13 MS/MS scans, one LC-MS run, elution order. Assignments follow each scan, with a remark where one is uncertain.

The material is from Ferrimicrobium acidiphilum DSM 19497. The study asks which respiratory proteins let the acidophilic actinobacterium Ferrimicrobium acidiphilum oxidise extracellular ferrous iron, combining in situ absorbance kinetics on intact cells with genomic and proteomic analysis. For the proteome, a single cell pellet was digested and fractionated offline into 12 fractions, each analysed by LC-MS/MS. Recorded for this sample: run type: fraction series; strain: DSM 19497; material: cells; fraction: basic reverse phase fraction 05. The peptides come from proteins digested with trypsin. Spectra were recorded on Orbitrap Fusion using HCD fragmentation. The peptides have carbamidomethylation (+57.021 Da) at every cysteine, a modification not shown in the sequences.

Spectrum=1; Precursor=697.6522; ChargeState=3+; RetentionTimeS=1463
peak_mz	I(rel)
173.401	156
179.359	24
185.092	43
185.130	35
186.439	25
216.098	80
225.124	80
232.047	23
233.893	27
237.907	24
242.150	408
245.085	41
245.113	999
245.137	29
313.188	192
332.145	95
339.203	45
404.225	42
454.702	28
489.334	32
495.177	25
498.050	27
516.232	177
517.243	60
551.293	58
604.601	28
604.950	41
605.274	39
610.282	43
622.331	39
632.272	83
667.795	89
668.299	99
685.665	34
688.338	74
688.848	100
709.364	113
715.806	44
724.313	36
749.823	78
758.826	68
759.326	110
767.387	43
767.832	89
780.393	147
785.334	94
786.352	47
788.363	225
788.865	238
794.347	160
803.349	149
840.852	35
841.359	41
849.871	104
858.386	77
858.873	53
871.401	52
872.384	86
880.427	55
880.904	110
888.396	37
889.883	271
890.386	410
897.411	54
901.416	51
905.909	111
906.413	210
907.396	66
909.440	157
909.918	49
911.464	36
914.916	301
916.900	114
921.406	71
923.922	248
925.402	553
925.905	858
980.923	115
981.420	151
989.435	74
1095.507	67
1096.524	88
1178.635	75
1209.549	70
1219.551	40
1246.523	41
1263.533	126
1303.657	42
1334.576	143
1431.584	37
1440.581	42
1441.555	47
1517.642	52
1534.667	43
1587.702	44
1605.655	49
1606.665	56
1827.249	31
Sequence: IQAPIQGHYAEHDDPSSPE
Match probability: 0.90
Formula: C90H131N25O33; Calculated monoisotopic mass: 2089.9341 Da; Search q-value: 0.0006; Protein's organism: Ferrimicrobium acidiphilum
Ions assigned: 245.113: y(2) | 332.145: y(3) | 516.232: y(5) | 1440.581: y(13) | 841.359: y(15)^2 | 889.883: y(16)^2 | 925.402: y(17)^2 | 989.435: y(18)^2 | 242.150: b(2) | 313.188: b(3) | 788.363: b(14)^2 | 923.922: b(17)^2 | 916.900: y(17)-NH3^2 | 980.923: y(18)-NH3^2 | 225.124: b(2)-NH3 | 871.401: b(16)-H2O^2 | 914.916: b(17)-H2O^2 | 339.203: int(PIQ) | 788.865: b(14)^2 isotope | 890.386: y(16)^2 isotope | 925.905: y(17)^2 isotope | 981.420: y(18)-NH3^2 isotope

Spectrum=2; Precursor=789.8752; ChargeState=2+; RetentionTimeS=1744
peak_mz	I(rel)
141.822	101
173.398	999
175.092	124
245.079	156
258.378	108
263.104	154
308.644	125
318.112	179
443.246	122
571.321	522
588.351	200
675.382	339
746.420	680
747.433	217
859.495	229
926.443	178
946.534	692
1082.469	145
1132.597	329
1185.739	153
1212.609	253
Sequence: AMDEGESLASGTALAR
Match probability: 0.90
Formula: C63H107N19O26S; Calculated monoisotopic mass: 1577.7355 Da; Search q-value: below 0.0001; Protein's organism: Ferrimicrobium acidiphilum
Ions assigned: 588.351: y(6) | 675.382: y(7) | 746.420: y(8) | 859.495: y(9) | 946.534: y(10) | 1132.597: y(12) | 318.112: b(3) | 571.321: y(6)-NH3 | 175.092: a(2) | 245.079: int(DE)

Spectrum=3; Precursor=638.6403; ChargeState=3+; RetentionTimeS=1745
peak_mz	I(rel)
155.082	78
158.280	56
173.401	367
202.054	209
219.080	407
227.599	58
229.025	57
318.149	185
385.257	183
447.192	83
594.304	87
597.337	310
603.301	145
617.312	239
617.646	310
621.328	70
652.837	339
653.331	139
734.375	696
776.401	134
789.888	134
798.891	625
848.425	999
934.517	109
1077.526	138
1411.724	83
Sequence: AM(ox)VEYVQQ(deam)VDHPDLPR
Match probability: 0.80
Runners-up: AM(ox)VEYVQ(deam)QVDHPDLPR, 0.15
Protein's organism: Ferrimicrobium acidiphilum
Ions assigned for the leading candidate: 385.257: y(3) | 597.337: y(5) | 1077.526: y(9) | 603.301: y(10)^2 | 652.837: y(11)^2 | 734.375: y(12)^2 | 798.891: y(13)^2 | 848.425: y(14)^2 | 219.080: b(2) | 318.149: b(3) | 447.192: b(4) | 594.304: y(10)-H2O^2 | 789.888: y(13)-H2O^2 | 155.082: b(2)-CH4SO | 617.312: parent-CH4SO^3 | 617.646: parent-CH4SO^3 isotope

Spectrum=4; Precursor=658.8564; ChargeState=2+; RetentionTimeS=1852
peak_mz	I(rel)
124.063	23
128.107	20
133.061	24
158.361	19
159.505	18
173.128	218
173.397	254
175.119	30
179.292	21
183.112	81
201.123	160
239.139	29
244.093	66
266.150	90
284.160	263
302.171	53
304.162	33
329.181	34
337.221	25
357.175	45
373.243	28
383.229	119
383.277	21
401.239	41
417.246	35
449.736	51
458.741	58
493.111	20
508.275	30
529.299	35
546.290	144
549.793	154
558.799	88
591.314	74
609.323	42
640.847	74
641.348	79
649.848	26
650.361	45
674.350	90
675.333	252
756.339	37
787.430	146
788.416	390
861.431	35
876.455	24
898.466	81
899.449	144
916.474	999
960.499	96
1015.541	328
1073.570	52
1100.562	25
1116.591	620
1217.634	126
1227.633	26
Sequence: VTTVQLQ(deam)ELQ(deam)R
Match probability: 0.98
Formula: C56H97N15O21; Calculated monoisotopic mass: 1315.6983 Da; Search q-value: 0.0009; Protein's organism: Ferrimicrobium acidiphilum
Ions assigned: 175.119: y(1) | 304.162: y(2) | 417.246: y(3) | 546.290: y(4) | 675.333: y(5) | 788.416: y(6) | 916.474: y(7) | 458.741: y(7)^2 | 1015.541: y(8) | 508.275: y(8)^2 | 1116.591: y(9) | 558.799: y(9)^2 | 1217.634: y(10) | 609.323: y(10)^2 | 201.123: b(2) | 302.171: b(3) | 401.239: b(4) | 529.299: b(5) | 898.466: y(7)-H2O | 899.449: y(7)-NH3 | 449.736: y(7)-H2O^2 | 549.793: y(9)-H2O^2 | 183.112: b(2)-H2O | 284.160: b(3)-H2O | 383.229: b(4)-H2O | 173.128: a(2) | 373.243: a(4) | 649.848: parent-H2O^2 | 329.181: int(TVQ)

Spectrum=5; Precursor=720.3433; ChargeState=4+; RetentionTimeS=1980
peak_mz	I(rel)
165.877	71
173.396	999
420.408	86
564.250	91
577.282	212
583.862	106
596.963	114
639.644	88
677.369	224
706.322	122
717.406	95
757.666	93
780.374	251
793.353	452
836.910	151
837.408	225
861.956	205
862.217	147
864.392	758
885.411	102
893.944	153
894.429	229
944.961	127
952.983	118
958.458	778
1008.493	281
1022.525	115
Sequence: LEETELHQ(deam)IHDVNLNEVASECIER
Match probability: 0.45
Runners-up: LEETELHQIHDVN(deam)LNEVASECIER, 0.30; other, 0.25
Ions assigned for the leading candidate: 577.282: y(4) | 706.322: y(5) | 793.353: y(6) | 864.392: y(7) | 780.374: b(13)^2 | 836.910: b(14)^2 | 893.944: b(15)^2 | 958.458: b(16)^2 | 837.408: b(14)^2 isotope

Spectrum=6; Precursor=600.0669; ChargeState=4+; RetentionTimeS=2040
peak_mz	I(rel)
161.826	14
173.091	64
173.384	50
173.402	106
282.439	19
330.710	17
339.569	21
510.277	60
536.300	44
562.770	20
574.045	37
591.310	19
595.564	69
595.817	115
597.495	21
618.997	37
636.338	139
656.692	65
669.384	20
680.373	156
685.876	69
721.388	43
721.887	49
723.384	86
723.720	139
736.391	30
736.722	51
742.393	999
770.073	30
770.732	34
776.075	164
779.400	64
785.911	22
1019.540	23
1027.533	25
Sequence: ATGEALRQEAVAEAQ(deam)REAQLVR
Match probability: 0.50
Runners-up: ATGEALRQEAVAEAQREAQ(deam)LVR, 0.45
Protein's organism: Ferrimicrobium acidiphilum
Ions assigned for the leading candidate: 536.300: y(9)^2 | 636.338: y(11)^2 | 685.876: y(12)^2 | 721.388: y(13)^2 | 785.911: y(14)^2 | 618.997: y(16)^3 | 656.692: y(17)^3 | 680.373: y(18)^3 | 723.384: y(19)^3 | 742.393: y(20)^3 | 776.075: y(21)^3 | 173.091: b(2) | 595.564: parent-H2O^4 | 595.817: parent-NH3^4 | 721.887: y(13)^2 isotope | 723.720: y(19)^3 isotope

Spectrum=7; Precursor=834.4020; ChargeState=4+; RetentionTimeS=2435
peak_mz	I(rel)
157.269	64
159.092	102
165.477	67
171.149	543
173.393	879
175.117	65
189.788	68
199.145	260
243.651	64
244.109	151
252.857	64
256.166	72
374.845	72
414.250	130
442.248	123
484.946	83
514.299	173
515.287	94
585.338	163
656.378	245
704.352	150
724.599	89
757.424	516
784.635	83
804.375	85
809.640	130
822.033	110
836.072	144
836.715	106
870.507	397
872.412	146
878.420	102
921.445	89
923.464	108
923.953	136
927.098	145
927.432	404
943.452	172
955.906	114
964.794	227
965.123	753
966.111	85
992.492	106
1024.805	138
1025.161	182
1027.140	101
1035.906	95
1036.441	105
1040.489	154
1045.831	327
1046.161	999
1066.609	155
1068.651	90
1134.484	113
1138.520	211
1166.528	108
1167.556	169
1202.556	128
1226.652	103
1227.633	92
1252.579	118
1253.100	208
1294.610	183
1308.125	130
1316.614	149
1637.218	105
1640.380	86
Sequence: VVGWLM(ox)QTASDFHGFYHDCPVLTAAPIER selected as M+1
Match probability: 0.98
Formula: C151H221N39O43S2; Calculated monoisotopic mass: 3332.5747 Da; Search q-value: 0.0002; Protein's organism: Ferrimicrobium acidiphilum
Ions assigned: 175.117: y(1) | 514.299: y(4) | 585.338: y(5) | 656.378: y(6) | 757.424: y(7) | 870.507: y(8) | 1066.609: y(10) | 1226.652: y(11) | 923.464: y(16)^2 | 1166.528: y(20)^2 | 1252.579: y(22)^2 | 1316.614: y(23)^2 | 927.098: y(24)^3 | 964.794: y(25)^3 | 1045.831: y(27)^3 | 199.145: b(2) | 256.166: b(3) | 442.248: b(4) | 1134.484: b(19)^2 | 822.033: b(21)^3 | 1308.125: y(23)-NH3^2 | 171.149: a(2) | 414.250: a(4) | 159.092: imm W | 927.432: y(24)^3 isotope | 965.123: y(25)^3 isotope | 1046.161: y(27)^3 isotope

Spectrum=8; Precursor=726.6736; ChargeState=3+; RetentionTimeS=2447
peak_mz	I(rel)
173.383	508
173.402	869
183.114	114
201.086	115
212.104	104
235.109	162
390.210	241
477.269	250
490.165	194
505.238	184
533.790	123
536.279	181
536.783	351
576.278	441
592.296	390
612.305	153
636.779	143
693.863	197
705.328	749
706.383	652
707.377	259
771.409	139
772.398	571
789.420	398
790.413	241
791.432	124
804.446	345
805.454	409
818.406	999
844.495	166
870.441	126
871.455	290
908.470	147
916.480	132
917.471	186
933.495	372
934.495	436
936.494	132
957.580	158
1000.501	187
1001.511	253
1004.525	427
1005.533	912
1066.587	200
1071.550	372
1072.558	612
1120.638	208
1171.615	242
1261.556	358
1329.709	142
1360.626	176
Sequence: MGEIELVVDCDVIQ(deam)ADGGTR
Match probability: 0.90
Formula: C89H148N24O35S2; Calculated monoisotopic mass: 2176.9980 Da; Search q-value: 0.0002; Protein's organism: Ferrimicrobium acidiphilum
Ions assigned: 390.210: y(4) | 505.238: y(5) | 576.278: y(6) | 705.328: y(7) | 818.406: y(8) | 917.471: y(9) | 772.398: b(7) | 871.455: b(8) | 1261.556: b(11) | 1360.626: b(12) | 490.165: int(VDCD)

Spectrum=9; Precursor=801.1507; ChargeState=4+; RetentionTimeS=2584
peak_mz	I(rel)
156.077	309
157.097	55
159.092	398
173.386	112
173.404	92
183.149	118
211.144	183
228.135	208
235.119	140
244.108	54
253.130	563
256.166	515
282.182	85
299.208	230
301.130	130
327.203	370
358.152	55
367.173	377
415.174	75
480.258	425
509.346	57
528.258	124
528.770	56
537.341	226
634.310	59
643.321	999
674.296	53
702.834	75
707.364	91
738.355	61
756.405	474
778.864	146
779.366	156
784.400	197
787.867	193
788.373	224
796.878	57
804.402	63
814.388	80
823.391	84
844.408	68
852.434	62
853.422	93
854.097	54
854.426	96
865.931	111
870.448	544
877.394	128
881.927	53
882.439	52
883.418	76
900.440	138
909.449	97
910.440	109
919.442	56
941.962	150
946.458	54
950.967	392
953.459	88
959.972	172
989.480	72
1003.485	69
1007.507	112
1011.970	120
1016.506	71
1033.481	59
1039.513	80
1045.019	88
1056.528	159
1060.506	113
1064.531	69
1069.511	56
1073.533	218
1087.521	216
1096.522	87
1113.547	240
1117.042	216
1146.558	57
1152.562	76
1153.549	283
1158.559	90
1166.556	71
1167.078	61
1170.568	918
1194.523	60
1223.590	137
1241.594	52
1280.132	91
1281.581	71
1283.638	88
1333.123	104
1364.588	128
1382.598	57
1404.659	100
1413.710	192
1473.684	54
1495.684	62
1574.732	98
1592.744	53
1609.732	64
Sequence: VGVAPLPTFSGHSYPGYSTIGGWNLYINPH
Match probability: 0.99
Formula: C151H213N37O41; Calculated monoisotopic mass: 3200.5720 Da; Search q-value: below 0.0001; Protein's organism: Ferrimicrobium acidiphilum
Ions assigned: 156.077: y(1) | 253.130: y(2) | 367.173: y(3) | 480.258: y(4) | 643.321: y(5) | 756.405: y(6) | 870.448: y(7) | 1056.528: y(8) | 528.770: y(8)^2 | 1113.547: y(9) | 1170.568: y(10) | 1333.123: y(24)^2 | 157.097: b(2) | 256.166: b(3) | 327.203: b(4) | 537.341: b(6) | 1413.710: b(14) | 707.364: b(14)^2 | 784.400: b(16)^2 | 865.931: b(17)^2 | 909.449: b(18)^2 | 959.972: b(19)^2 | 1016.506: b(20)^2 | 1045.019: b(21)^2 | 1073.533: b(22)^2 | 1223.590: b(24)^2 | 1280.132: b(25)^2 | 235.119: y(2)-H2O | 853.422: y(7)-NH3 | 1096.522: y(9)-NH3 | 1153.549: y(10)-NH3 | 900.440: b(18)-H2O^2 | 950.967: b(19)-H2O^2 | 1007.507: b(20)-H2O^2 | 1064.531: b(22)-H2O^2 | 299.208: a(4) | 509.346: a(6) | 183.149: int(PL-CO) | 211.144: int(PL) | 228.135: int(NL) | 244.108: int(GW) | 282.182: int(APL) | 301.130: int(WN) | 358.152: int(GWN) | 415.174: int(GGWN) | 159.092: imm W | 854.426: y(7)-NH3 isotope

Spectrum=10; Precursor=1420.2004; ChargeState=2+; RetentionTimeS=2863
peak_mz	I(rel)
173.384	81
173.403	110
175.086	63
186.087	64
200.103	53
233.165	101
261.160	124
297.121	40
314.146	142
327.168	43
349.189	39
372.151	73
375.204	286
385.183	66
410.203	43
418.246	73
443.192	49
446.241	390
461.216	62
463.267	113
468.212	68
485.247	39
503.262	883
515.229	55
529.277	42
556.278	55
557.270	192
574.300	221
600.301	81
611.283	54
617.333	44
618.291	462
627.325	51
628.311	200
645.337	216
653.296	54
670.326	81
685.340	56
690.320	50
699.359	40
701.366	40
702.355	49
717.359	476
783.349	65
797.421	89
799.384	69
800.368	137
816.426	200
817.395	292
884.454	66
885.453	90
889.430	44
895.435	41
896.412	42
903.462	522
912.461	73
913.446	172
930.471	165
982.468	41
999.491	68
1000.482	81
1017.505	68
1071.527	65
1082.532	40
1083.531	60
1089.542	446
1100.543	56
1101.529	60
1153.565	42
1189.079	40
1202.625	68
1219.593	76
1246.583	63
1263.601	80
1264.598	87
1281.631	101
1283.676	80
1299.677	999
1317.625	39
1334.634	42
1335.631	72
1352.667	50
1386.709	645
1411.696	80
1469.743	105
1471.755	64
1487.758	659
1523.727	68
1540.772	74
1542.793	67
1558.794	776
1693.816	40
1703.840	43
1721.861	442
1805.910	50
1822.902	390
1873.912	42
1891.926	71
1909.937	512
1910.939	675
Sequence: FLNAQAGDLSTYATSPIWSVVDGPW(ox)K
Match probability: 0.75
Runners-up: other, 0.25
Ions assigned: 349.189: y(2) | 503.262: y(4) | 618.291: y(5) | 717.359: y(6) | 816.426: y(7) | 903.462: y(8) | 1089.542: y(9) | 1202.625: y(10) | 1299.677: y(11) | 1386.709: y(12) | 1487.758: y(13) | 1558.794: y(14) | 1721.861: y(15) | 1822.902: y(16) | 1909.937: y(17) | 261.160: b(2) | 375.204: b(3) | 446.241: b(4) | 574.300: b(5) | 645.337: b(6) | 702.355: b(7) | 930.471: b(9) | 1017.505: b(10) | 885.453: y(8)-H2O | 1071.527: y(9)-H2O | 1469.743: y(13)-H2O | 1540.772: y(14)-H2O | 1703.840: y(15)-H2O | 1891.926: y(17)-H2O | 1189.079: y(22)-NH3^2 | 557.270: b(5)-NH3 | 627.325: b(6)-H2O | 628.311: b(6)-NH3 | 799.384: b(8)-H2O | 912.461: b(9)-H2O | 913.446: b(9)-NH3 | 999.491: b(10)-H2O | 1000.482: b(10)-NH3 | 1100.543: b(11)-H2O | 1101.529: b(11)-NH3 | 1263.601: b(12)-H2O | 1264.598: b(12)-NH3 | 1334.634: b(13)-H2O | 1335.631: b(13)-NH3 | 233.165: a(2) | 418.246: a(4) | 1411.696: parent-NH3^2 | 186.087: int(NA) | 200.103: int(AQ) | 314.146: int(NAQ) | 372.151: int(QAGD) | 385.183: int(NAQA) | 1910.939: y(17) isotope

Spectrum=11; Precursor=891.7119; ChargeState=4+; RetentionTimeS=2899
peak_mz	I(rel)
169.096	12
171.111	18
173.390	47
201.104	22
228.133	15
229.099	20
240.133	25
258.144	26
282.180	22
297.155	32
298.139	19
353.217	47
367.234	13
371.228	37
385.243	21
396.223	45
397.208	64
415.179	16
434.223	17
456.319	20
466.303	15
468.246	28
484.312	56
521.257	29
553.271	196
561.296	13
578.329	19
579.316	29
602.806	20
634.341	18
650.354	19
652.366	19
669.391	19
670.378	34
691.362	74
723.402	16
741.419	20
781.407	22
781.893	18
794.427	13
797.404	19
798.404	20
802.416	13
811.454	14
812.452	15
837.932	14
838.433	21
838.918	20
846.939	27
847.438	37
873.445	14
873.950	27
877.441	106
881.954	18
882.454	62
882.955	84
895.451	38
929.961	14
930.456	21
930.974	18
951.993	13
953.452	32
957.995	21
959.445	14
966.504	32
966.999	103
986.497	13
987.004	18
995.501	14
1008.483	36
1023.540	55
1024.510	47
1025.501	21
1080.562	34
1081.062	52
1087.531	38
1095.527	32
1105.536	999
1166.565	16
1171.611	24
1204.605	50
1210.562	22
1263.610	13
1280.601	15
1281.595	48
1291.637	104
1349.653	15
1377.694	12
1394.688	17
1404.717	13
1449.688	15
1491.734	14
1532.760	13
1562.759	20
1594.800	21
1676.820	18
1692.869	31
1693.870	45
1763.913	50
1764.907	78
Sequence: AVSLLN(deam)AAAGN(deam)GIAHTMVAPALNLSVPMWGLSGTEK
Match probability: 0.85
Runners-up: AVSLLN(deam)AAAGNGIAHTMVAPALN(deam)LSVPMWGLSGTEK, 0.10
Formula: C157H255N41O49S2; Calculated monoisotopic mass: 3562.8164 Da; Protein's organism: Ferrimicrobium acidiphilum
Ions assigned for the leading candidate: 434.223: y(4) | 521.257: y(5) | 634.341: y(6) | 691.362: y(7) | 877.441: y(8) | 1008.483: y(9) | 1105.536: y(10) | 553.271: y(10)^2 | 1204.605: y(11) | 602.806: y(11)^2 | 1291.637: y(12) | 1404.717: y(13) | 171.111: b(2) | 258.144: b(3) | 371.228: b(4) | 484.312: b(5) | 670.378: b(7) | 741.419: b(8) | 812.452: b(9) | 1594.800: b(17) | 1693.870: b(18) | 847.438: b(18)^2 | 1764.907: b(19) | 882.955: b(19)^2 | 966.999: b(21)^2 | 1023.540: b(22)^2 | 1080.562: b(23)^2 | 1087.531: y(10)-H2O | 240.133: b(3)-H2O | 353.217: b(4)-H2O | 466.303: b(5)-H2O | 652.366: b(7)-H2O | 723.402: b(8)-H2O | 1676.820: b(18)-NH3 | 838.433: b(18)-H2O^2 | 838.918: b(18)-NH3^2 | 873.950: b(19)-H2O^2 | 957.995: b(21)-H2O^2 | 1171.611: b(25)-H2O^2 | 456.319: a(5) | 169.096: int(AP) | 201.104: int(PM-CO) | 228.133: int(LN) | 229.099: int(PM) | 282.180: int(PAL) | 396.223: int(PALN) | 415.179: int(PMW) | 1081.062: b(23)^2 isotope

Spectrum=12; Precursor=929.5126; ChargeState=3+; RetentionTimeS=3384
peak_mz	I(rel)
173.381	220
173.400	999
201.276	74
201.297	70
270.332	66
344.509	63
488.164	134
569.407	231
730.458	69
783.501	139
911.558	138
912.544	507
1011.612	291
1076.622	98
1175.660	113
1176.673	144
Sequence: VLLQLYQAFVEGDADLVEVN(deam)PLIVK
Match probability: 0.85
Runners-up: other, 0.15
Formula: C130H208N28O39; Calculated monoisotopic mass: 2785.5153 Da; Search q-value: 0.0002; Protein's organism: Ferrimicrobium acidiphilum
Ions assigned: 569.407: y(5) | 783.501: y(7) | 912.544: y(8) | 1011.612: y(9) | 730.458: b(6) | 1076.622: b(9)

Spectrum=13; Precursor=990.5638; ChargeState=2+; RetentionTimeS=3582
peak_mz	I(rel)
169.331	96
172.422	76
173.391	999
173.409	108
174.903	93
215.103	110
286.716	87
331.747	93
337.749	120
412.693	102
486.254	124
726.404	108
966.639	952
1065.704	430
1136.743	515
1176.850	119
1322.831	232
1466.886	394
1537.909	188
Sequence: DVVEAGSWAVPIILELIR
Match probability: 0.90
Formula: C92H150N22O26; Calculated monoisotopic mass: 1979.1092 Da; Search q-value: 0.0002; Protein's organism: Ferrimicrobium acidiphilum
Ions assigned: 966.639: y(8) | 1065.704: y(9) | 1136.743: y(10) | 1322.831: y(11) | 1466.886: y(13) | 1537.909: y(14) | 215.103: b(2)